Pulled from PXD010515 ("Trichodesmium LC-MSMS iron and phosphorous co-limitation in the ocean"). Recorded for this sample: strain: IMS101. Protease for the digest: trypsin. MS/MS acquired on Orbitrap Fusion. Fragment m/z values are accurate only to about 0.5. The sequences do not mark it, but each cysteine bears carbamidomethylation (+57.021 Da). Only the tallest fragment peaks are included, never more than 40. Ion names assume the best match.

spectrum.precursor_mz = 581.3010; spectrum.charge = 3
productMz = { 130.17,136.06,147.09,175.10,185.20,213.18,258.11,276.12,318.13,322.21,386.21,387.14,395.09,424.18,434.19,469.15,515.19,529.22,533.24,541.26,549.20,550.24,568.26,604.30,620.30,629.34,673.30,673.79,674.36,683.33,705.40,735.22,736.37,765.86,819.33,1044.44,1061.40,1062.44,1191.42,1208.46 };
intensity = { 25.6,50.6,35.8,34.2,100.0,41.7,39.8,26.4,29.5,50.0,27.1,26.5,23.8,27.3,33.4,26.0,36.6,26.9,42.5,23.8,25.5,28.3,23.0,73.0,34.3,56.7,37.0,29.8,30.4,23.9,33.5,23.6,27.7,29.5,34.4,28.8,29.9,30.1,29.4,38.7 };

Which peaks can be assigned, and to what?
y(1)	147.09
a(2)	185.20
b(2)	213.18
y(2)	276.12
y(3)-H2O	386.21
y(4)-H2O	515.19
y(4)	533.24
y(5)	604.30
y(11)^2+	673.30
y(6)	705.40
y(13)^2+	765.86
y(7)	819.33
y(9)-NH3	1044.44
y(9)	1061.40
y(10)	1208.46

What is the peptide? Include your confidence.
{"IVIAHFNQNTAEQEK": 0.99}

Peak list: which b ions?
b2.